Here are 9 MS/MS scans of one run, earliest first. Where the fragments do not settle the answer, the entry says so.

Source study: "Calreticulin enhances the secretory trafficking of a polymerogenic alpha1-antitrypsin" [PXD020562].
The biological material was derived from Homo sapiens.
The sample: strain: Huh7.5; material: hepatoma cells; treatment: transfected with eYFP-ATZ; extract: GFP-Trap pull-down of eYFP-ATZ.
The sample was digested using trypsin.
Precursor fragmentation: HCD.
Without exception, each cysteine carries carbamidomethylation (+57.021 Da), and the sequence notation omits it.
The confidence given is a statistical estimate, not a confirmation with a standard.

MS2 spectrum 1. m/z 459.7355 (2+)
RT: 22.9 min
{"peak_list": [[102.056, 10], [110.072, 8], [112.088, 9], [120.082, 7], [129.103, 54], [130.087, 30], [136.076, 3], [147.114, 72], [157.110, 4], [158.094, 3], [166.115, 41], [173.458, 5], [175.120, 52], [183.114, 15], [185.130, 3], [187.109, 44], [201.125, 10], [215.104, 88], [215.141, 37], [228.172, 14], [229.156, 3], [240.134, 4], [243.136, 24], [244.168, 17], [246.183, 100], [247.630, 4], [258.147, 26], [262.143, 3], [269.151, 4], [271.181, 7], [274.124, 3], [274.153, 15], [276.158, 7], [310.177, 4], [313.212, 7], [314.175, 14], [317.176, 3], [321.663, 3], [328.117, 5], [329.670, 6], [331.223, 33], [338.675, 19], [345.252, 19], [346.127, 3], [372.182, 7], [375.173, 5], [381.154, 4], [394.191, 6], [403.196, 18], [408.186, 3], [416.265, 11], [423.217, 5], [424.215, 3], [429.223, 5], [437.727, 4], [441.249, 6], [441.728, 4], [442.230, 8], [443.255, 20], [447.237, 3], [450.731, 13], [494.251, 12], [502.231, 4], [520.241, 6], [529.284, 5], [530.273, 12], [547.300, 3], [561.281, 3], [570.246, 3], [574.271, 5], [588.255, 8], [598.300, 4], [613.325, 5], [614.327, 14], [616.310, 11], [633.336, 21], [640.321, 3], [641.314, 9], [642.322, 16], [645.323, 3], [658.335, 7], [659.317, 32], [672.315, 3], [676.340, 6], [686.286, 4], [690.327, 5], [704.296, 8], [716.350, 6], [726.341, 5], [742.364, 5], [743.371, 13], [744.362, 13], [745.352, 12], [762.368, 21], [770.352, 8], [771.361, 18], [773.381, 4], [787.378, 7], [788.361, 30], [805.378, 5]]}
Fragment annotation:
175.120  y1
331.223  y2
547.300  y4
274.153  y4(2+)
676.340  y5
338.675  y5(2+)
403.196  y6(2+)
243.136  b2
372.182  b3
588.255  b5
744.362  b6
157.110  y1-H2O
158.094  y1-NH3
313.212  y2-H2O
429.223  y3-NH3
529.284  y4-H2O
530.273  y4-NH3
658.335  y5-H2O
659.317  y5-NH3
329.670  y5-H2O(2+)
787.378  y6-H2O
788.361  y6-NH3
394.191  y6-H2O(2+)
570.246  b5-H2O
726.341  b6-H2O
215.141  a2
450.731  parent-H2O(2+)
328.117  int. ETD-H2O
346.127  int. ETD
502.231  int. ETDR
102.056  E immonium
112.088  R-NH3 immonium
Ranked matches:
  LEETDRR | 95%
Elemental formula: C36H63N13O15 | Protein: Glutamine--tRNA ligase (QARS1, P47897) | Protein positions: 196-202 | Order taken from the database: T4-D5

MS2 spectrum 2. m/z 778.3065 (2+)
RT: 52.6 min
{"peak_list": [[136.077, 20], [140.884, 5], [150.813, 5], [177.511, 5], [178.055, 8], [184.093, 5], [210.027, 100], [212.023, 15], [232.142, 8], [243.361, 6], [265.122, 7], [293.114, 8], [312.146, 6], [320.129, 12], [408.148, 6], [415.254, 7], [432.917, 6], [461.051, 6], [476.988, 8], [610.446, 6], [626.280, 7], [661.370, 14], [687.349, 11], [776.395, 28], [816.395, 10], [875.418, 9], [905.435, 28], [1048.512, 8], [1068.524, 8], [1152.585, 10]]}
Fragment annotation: no ion series assigned
Ranked matches: unidentified

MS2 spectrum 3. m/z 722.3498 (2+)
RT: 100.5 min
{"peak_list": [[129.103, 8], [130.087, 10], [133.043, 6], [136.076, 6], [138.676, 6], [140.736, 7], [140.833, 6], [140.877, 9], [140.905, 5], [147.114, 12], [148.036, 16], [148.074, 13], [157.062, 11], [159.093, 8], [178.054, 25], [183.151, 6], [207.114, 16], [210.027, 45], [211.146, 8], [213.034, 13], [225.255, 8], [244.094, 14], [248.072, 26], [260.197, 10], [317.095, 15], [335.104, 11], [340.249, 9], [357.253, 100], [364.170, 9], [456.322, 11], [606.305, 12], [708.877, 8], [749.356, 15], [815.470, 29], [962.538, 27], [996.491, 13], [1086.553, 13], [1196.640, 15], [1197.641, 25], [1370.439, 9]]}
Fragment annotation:
147.114  y1
260.197  y2
357.253  y3
456.322  y4
815.470  y8
962.538  y9
1196.640  y11
248.072  b2
335.104  b3
129.103  y1-H2O
130.087  y1-NH3
317.095  b3-H2O
183.151  int. PL-CO
211.146  int. PL
133.043  C(cam) immonium
Ranked matches:
  SCSFFSSNAVPLK | 99%
Elemental formula: C64H98N16O20S | Protein: Phosphatidylinositol 4-phosphate 3-kinase C2 domain-containing subunit alpha (PIK3C2A, O00443) | Protein positions: 1108-1120 | Order taken from the database: S1-C2, S6-A9

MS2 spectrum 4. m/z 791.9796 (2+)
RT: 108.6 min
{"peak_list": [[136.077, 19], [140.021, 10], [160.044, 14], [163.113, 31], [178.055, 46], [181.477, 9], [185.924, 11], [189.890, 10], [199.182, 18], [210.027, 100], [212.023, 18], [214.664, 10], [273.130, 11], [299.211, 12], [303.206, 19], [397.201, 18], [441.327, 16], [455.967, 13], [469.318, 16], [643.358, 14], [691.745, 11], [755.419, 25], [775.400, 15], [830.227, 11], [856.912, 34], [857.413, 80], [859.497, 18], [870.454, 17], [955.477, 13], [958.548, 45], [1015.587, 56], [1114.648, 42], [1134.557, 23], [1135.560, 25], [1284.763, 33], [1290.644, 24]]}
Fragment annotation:
303.206  y3
859.497  y8
1015.587  y10
1114.648  y11
1284.763  y13
299.211  b3
469.318  b5
Ranked matches:
  GKLGLVGVNLTLDGVK | 90%
Elemental formula: C71H127N19O21 | Protein: ATP-citrate synthase (ACLY, P53396) | Protein positions: 67-82 | Order taken from the database: G1-L3, G4-L5, G7-V8, N9-D13, G14-K16

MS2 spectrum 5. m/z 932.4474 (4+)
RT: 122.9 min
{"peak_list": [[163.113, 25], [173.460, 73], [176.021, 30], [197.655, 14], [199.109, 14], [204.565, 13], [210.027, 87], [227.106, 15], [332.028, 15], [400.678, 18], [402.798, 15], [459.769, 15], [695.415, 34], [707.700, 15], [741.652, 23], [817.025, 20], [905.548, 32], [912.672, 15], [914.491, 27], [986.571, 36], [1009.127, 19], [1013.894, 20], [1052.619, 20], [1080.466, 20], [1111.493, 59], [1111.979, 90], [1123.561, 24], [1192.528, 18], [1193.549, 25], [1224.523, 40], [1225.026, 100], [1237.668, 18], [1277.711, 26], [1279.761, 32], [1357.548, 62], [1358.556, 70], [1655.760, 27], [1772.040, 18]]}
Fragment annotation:
1111.493  y18(2+)
1224.523  y20(2+)
695.415  b7
905.548  b9
1052.619  b10
1279.761  b12
1192.528  y20-CH4SO(2+)
1225.026  y20(2+) isotope
Ranked matches:
  KPTPASIPLFQVPEPVTSCEAYEEDRETFM[Oxidation]NK | 60%

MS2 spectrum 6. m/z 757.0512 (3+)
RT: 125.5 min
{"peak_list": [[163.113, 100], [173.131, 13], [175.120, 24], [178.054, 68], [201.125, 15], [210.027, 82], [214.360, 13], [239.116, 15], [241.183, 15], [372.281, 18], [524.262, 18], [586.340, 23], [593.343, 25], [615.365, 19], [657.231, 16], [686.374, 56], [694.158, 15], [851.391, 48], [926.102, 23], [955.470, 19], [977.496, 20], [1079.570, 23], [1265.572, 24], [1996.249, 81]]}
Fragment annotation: no ion series assigned
Ranked matches: unassigned

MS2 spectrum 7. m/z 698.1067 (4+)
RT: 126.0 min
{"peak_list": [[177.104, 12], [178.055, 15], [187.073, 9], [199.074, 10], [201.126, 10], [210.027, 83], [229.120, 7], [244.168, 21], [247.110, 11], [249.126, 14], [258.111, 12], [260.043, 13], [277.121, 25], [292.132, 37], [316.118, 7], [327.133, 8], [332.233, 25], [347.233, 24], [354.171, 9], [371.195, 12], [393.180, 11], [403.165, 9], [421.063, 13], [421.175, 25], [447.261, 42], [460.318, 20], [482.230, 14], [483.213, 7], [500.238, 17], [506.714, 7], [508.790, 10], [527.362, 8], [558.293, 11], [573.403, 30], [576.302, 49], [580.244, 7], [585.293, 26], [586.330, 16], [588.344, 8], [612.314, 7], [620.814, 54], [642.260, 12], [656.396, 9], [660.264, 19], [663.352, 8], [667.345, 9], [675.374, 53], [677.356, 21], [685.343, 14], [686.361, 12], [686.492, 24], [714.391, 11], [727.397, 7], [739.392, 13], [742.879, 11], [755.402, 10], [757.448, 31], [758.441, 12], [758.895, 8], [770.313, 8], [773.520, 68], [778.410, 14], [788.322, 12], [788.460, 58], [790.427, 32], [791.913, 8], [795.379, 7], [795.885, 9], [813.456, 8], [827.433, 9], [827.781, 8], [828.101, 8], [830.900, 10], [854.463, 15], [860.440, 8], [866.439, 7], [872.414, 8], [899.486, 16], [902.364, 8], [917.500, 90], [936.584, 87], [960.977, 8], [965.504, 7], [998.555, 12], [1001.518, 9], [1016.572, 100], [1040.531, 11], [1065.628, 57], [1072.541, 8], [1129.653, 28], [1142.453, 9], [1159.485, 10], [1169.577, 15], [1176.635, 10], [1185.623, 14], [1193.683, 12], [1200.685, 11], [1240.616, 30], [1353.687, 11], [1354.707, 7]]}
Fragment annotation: no ion series assigned
Ranked matches: unidentified

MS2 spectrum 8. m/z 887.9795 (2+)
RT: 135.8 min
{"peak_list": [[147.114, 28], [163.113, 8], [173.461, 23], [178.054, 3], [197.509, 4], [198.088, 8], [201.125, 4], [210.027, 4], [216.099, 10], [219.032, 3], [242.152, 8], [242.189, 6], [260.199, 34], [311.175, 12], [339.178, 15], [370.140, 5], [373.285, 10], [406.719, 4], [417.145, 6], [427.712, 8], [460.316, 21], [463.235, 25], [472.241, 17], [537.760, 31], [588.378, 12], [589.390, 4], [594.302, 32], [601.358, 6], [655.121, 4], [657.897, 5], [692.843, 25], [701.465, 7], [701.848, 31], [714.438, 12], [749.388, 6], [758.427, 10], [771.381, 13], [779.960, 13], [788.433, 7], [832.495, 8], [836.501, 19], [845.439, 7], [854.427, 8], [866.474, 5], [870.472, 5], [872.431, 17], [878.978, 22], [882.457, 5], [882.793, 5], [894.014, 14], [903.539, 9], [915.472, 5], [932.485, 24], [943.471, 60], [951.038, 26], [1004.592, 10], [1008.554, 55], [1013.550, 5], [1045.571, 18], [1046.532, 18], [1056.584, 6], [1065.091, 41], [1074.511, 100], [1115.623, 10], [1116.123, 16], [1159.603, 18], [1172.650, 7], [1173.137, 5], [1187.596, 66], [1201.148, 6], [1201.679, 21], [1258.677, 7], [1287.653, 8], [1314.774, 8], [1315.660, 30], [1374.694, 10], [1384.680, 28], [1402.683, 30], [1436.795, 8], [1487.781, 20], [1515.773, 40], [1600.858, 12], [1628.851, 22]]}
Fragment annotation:
147.114  y1
260.199  y2
373.285  y3
460.316  y4
588.378  y5
701.465  y6
832.495  y7
903.539  y8
1004.592  y9
1436.795  y13
339.178  b3
771.381  b7
872.431  b8
943.471  b9
472.241  b9(2+)
1074.511  b10
537.760  b10(2+)
1187.596  b11
594.302  b11(2+)
1315.660  b12
1402.683  b13
701.848  b13(2+)
1515.773  b14
1628.851  b15
242.189  y2-H2O
788.433  y14-NH3(2+)
854.427  b8-H2O
427.712  b8-H2O(2+)
463.235  b9-H2O(2+)
1384.680  b13-H2O
692.843  b13-H2O(2+)
749.388  b14-H2O(2+)
915.472  a9
1159.603  a11
1287.653  a12
1374.694  a13
1487.781  a14
1600.858  a15
878.978  parent-H2O(2+)
198.088  int. QS-H2O
201.125  int. SL
216.099  int. QS
242.152  int. LQ
Ranked matches:
  [Gln->pyro-Glu]-QARPTYATAMLQSLLK | 99%
Elemental formula: C79H131N21O23S | Protein: Unconventional myosin-VI (MYO6, Q9UM54) | Protein positions: 1279-1294 | Order taken from the database: Q1-R3, P4-A7

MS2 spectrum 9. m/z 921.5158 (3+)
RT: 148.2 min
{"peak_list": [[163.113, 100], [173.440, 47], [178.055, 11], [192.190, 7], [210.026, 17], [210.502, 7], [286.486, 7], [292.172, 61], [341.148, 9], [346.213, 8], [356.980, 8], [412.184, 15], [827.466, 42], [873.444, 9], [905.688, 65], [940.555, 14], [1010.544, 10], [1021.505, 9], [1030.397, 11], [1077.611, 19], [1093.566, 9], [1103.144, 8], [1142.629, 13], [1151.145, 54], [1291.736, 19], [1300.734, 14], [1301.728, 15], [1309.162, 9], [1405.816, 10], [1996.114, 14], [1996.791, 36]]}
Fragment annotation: no ion series assigned
Ranked matches: unidentified